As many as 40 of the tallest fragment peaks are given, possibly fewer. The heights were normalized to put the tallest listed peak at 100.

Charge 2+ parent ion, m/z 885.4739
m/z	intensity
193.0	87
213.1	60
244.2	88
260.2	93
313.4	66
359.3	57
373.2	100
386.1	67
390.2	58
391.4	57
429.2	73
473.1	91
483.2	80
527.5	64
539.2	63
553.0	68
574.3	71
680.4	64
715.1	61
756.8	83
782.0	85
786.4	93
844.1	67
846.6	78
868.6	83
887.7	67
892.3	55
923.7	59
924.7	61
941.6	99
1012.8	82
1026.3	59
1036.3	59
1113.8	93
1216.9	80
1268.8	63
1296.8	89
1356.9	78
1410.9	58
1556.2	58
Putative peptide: VDAELETANAGGAVIAIR
Confidence: 90%
Modifications: none
Elemental formula: C75H128N22O27
Precursor error: +0.7 ppm
Share of listed intensity explained: 16%
Bond coverage: 6 of 17
Protein match: Aminopeptidase (DR_2188, Q9RSD6)
Ion assignments:
| m/z | ion |
|---|---|
| 359.3 | y3 |
| 756.8 | y8 |
| 941.6 | y10 |
| 1012.8 | y11 |
| 1113.8 | y12 |
| 1556.2 | y16 |

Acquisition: Protein cleavage by trypsin. Method used for fragmentation: HCD. Fragment tolerance: 0.5 m/z.